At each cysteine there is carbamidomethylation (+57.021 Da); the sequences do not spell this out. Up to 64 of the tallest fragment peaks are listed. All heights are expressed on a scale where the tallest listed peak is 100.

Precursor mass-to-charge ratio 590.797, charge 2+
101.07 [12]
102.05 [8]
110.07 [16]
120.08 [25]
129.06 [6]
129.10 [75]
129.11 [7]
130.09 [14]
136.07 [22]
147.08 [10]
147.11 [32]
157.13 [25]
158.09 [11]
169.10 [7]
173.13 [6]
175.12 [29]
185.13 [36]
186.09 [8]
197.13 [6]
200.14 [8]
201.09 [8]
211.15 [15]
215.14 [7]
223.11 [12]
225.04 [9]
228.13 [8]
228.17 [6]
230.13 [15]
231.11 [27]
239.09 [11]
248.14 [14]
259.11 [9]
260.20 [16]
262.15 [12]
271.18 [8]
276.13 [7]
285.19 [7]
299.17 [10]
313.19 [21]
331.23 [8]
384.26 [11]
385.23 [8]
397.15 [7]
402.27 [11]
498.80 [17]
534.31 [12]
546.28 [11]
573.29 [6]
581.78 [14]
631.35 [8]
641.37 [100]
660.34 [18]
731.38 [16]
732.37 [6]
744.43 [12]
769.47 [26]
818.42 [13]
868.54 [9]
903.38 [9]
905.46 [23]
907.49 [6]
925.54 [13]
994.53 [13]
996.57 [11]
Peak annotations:
147.11  y1 +K
260.20  y2 +L
331.23  y3 +A
402.27  y4 +A
660.34  y6 +EE
731.38  y7 +A
818.42  y8 +S
905.46  y9 +S
276.13  b2 +QF
129.10  y1-H2O
130.09  y1-NH3
384.26  y4-H2O
259.11  b2-NH3
903.38  b9-H2O
101.07  a1
248.14  a2
581.78  precursor-H2O++
102.05  immonium E
120.08  immonium F
First choice: QFSSAEEAALK
ID confidence: 0.99
Lower-ranked matches: -
Mods: none | Elemental formula: C51H81N13O19 | Theoretical neutral mass: 1179.5772 Da | Intensity explained: 34% | Bonds covered: 8 of 10 | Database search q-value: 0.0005 | From protein: Methylcrotonoyl-CoA carboxylase beta chain, mitochondrial (Mccc2, Q3ULD5) | Position in protein: 496-506 | Organism: Mus musculus | Precursor neutral mass: 1179.579 Da | Order not shown by the fragments: Q1-F2

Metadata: Proteins were cut into peptides with trypsin. Acquisition instrument: Q Exactive HF-X.